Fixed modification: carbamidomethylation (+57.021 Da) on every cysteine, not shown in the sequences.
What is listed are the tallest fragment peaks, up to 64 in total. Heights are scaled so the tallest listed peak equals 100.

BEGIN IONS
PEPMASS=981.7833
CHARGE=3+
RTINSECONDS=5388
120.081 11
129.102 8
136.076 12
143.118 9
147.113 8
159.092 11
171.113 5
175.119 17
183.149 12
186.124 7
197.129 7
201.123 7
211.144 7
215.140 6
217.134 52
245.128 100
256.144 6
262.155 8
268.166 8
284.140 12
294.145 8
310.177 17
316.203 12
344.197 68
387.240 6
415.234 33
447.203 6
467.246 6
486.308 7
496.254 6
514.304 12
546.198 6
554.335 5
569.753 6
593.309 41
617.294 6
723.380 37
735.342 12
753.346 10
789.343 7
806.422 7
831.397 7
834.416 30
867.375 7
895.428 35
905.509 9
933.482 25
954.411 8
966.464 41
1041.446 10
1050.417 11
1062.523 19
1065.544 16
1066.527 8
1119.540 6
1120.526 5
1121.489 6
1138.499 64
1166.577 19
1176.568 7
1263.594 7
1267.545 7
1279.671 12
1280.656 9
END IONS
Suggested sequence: AVPFVPISGFN[Deamidated]GDNM[Oxidation]LEPSSNCPWYK, likely; alternatively AVPFVPISGFNGDN[Deamidated]M[Oxidation]LEPSSNCPWYK, unlikely
Interpreted peaks (top candidate): 120.08 [F immonium], 129.10 [y1-H2O], 136.08 [Y immonium], 143.12 [a2], 147.11 [y1], 159.09 [W immonium], 171.11 [b2], 268.17 [b3], 310.18 [y2], 344.20 [int. VPF], 387.24 [a4], 415.23 [b4], 447.20 [int. PWY], 486.31 [a5], 496.25 [y3], 514.30 [b5], 546.20 [int. PSSNC], 554.34 [int. PFVPI], 569.75 [y9++], 593.31 [y4], 617.29 [int. PISGFN[Deamidated]], 753.35 [y5], 867.38 [y6], 954.41 [y7], 1041.45 [y8], 1138.50 [y9], 1267.55 [y10]

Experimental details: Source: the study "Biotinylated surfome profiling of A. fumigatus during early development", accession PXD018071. In terms of species, the sample is from Aspergillus fumigatus CEA10. Experimental condition: strain: CEA10; extract: SDS buffer extract. Peptides were generated by digestion with trypsin. The instrument was Q Exactive HF.